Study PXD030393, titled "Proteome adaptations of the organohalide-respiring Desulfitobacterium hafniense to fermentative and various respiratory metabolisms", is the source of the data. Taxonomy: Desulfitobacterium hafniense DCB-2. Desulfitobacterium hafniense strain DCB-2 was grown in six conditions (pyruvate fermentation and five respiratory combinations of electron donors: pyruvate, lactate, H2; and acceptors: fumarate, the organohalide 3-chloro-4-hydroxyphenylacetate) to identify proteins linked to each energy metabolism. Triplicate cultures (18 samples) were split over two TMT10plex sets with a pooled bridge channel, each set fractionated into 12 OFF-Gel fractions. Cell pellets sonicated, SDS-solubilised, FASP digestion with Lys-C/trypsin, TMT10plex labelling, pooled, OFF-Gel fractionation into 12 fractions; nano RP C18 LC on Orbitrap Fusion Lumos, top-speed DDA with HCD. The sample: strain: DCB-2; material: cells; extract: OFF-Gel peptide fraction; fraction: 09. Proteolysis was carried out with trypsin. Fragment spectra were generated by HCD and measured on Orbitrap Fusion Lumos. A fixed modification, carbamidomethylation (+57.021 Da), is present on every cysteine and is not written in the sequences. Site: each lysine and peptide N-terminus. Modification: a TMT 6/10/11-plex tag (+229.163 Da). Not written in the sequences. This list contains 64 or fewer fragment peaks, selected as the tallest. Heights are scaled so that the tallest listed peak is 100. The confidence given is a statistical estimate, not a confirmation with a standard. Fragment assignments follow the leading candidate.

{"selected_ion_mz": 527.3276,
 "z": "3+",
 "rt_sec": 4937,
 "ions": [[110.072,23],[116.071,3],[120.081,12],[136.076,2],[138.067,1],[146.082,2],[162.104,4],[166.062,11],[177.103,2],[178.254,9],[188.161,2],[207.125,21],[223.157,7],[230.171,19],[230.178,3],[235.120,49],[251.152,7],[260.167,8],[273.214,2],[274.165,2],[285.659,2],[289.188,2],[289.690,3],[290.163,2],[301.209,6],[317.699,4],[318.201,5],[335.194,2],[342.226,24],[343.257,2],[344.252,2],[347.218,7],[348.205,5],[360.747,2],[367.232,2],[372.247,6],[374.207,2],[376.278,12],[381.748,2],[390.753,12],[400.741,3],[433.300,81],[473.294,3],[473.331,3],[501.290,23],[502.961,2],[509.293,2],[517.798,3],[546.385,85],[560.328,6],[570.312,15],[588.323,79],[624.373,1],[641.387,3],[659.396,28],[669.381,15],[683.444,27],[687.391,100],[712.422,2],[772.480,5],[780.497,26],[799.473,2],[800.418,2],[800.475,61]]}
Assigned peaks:
y1: 376.278
y2: 433.300
y3: 546.385
y4: 683.444
y4++: 342.226
y5: 780.497
y5++: 390.753
b1: 301.209
b2: 372.247
b3: 501.290
b4: 588.323
b5: 687.391
b6: 800.475
b8++: 517.798
b4-H2O: 570.312
b5-H2O: 669.381
a1: 273.214
a2: 344.252
a3: 473.294
a4: 560.328
a5: 659.396
a6: 772.480
internal-PH-CO: 207.125
internal-HL-CO: 223.157
internal-PH: 235.120
internal-HL: 251.152
internal-LPH: 348.205
immonium H: 110.072
cleaved tag: 230.171
Assignment: AAESVLPHLGK
Confidence: 0.99
Modified residues: only the fixed ones
Chemical formula: C66[13C]8H124N16[15N]2O19
Monoisotopic mass: 1578.9499 Da
Matched intensity: 87%
Bonds covered: 10 of 10
From protein: GAF modulated sigma54 specific transcriptional regulator, Fis family (Dhaf_0515, B8FUT6)
Taxon: Desulfitobacterium hafniense
Observed mass: 1578.961 Da
Residues whose order the peaks leave open: none